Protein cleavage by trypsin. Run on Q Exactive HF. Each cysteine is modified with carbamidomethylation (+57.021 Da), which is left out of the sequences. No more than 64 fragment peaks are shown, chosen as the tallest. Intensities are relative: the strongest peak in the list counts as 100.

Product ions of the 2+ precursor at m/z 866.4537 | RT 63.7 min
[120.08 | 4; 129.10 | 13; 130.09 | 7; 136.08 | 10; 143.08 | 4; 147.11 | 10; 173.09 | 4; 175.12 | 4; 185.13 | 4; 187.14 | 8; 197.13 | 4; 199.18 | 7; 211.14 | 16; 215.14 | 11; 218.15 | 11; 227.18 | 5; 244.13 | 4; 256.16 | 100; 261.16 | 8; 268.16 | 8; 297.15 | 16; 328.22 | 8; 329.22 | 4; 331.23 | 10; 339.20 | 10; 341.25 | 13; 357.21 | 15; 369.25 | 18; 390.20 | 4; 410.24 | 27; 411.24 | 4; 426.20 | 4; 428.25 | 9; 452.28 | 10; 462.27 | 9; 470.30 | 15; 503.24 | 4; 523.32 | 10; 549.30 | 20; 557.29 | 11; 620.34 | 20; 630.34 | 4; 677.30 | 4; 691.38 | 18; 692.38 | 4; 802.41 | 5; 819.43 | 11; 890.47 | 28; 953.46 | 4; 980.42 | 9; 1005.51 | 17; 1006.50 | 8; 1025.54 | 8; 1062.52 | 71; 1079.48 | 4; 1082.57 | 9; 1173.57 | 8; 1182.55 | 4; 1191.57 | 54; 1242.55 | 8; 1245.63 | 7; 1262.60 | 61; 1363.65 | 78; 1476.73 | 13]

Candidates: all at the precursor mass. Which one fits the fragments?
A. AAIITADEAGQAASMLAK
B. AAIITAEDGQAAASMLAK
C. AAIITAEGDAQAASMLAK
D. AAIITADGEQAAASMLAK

The answer is C, AAIITAEGDAQAASMLAK.

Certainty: 99%
Peaks accounted for:
129.10  y1-H2O+
130.09  y1-NH3+
143.08  b2+
147.11  y1+
173.09  int(TA)
185.13  int(AI)
187.14  int(IT-CO)
197.13  int(IT-H2O)
199.18  int(II-CO)
215.14  int(IT)
218.15  y2+
227.18  int(II)
256.16  b3+
328.22  int(IIT)
331.23  y3+
341.25  a4+
369.25  b4+
452.28  b5-H2O+
462.27  y4+
470.30  b5+
523.32  b6-H2O+
549.30  y5+
620.34  y6+
691.38  y7+
802.41  y8-NH3+
819.43  y8+
890.47  y9+
1005.51  y10+
1062.52  y11+
1173.57  y12-H2O+
1191.57  y12+
1262.60  y13+
1363.65  y14+
1476.73  y15+